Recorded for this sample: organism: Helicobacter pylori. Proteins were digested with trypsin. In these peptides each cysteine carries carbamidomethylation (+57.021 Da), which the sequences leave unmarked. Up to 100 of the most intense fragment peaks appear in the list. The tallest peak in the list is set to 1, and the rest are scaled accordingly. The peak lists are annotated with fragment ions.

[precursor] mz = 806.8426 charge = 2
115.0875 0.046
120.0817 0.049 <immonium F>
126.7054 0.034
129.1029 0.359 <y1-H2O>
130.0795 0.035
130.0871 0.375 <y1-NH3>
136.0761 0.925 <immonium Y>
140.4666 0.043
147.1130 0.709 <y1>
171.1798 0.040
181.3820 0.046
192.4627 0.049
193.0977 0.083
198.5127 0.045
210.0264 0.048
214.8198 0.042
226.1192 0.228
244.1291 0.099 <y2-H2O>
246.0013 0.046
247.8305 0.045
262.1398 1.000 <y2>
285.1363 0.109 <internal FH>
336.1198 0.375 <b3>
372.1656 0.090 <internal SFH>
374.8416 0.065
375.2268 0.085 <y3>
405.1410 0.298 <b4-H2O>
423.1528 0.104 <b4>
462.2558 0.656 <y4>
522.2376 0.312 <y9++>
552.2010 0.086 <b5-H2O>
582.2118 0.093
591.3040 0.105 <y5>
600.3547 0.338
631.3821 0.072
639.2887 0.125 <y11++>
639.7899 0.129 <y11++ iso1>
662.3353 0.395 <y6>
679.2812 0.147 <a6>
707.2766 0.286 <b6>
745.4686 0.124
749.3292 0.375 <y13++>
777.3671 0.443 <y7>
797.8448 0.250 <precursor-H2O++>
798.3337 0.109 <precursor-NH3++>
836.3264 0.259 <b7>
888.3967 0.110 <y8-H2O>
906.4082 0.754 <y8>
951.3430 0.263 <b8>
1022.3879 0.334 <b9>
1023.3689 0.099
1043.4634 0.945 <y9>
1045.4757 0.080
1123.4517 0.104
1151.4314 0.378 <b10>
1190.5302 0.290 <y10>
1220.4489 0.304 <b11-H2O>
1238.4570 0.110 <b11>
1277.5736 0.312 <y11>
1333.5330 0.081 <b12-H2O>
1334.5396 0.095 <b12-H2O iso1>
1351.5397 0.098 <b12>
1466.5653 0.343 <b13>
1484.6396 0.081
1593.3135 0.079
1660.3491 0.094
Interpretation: DGYSFHEDAESLDK
Est. probability: 99%
Modified residues: none | Calculated monoisotopic mass: 1611.6689 Da | Matched intensity: 86% | Bonds covered: 12 of 13 | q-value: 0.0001 | Protein match: Proline--tRNA ligase (proS, P56124) | Taxon: Helicobacter pylori | Measured neutral mass: 1611.671 Da